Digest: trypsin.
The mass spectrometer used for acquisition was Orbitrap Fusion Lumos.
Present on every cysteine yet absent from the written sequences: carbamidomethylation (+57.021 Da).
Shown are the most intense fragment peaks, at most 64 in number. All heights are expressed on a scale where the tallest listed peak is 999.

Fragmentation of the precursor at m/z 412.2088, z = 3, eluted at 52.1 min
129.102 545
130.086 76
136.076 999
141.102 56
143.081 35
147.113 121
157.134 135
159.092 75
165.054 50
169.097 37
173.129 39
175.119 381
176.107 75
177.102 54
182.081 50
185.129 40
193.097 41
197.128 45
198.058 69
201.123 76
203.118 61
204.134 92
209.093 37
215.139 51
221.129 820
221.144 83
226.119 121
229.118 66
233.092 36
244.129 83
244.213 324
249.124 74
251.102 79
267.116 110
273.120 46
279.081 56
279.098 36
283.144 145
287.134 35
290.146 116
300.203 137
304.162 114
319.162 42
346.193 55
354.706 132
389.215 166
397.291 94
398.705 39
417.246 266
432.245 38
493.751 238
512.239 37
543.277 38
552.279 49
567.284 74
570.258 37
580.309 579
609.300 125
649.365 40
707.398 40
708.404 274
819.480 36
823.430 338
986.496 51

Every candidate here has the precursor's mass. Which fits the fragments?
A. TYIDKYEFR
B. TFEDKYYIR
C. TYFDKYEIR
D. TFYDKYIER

Best fit: D
b and y ions that find a matching peak: 3 for A, 5 for B, 7 for C and 11 for D.

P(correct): 0.99
Fragment annotation: immonium Y = 136.076, y1 = 175.119, a2 = 221.129, internal DK = 244.129, b2 = 249.124, internal YD-CO = 251.102, internal YD = 279.098, y2-NH3 = 287.134, y2 = 304.162, y5-NH3^2+ = 346.193, y5^2+ = 354.706, y3 = 417.246, y7^2+ = 493.751, y8^2+ = 567.284, internal YDKY = 570.258, y4 = 580.309, y5 = 708.404, y6 = 823.430, y7 = 986.496